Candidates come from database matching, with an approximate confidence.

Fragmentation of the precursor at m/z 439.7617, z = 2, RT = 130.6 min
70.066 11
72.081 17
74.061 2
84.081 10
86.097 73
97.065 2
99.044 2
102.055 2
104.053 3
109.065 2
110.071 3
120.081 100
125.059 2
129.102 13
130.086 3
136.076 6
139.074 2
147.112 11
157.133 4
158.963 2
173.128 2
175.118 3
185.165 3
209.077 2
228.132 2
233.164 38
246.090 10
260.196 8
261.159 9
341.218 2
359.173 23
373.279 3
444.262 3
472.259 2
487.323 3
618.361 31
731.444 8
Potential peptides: {"FLMNLLK": "leaning", "FIMNILK": "doubtful"}
I/L variants: identical fragment masses.
Observed mass: 877.509 Da
Peak labels (first sequence):
  147.112 y1
  260.196 y2
  373.279 y3
  487.323 y4
  618.361 y5
  731.444 y6
  261.159 b2
  129.102 y1-H2O
  130.086 y1-NH3
  233.164 a2
  228.132 int NL
  246.090 int MN
  341.218 int NLL
  359.173 int LMN
  472.259 int LMNL
  84.081 imm K-NH3
  86.097 imm L/I
  104.053 imm M
  120.081 imm F

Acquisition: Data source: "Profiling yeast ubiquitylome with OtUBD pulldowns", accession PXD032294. Sampled organism(s): Saccharomyces cerevisiae. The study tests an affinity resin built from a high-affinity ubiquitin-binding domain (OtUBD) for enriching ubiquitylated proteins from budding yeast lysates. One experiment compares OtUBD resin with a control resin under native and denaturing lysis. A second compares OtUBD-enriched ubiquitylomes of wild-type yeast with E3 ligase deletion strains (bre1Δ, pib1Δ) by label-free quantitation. Experimental condition: material: whole cell lysate, affinity pulldown eluate; medium: YPD; time: mid-exponential phase. Enzyme: trypsin. Spectrometer: Q Exactive.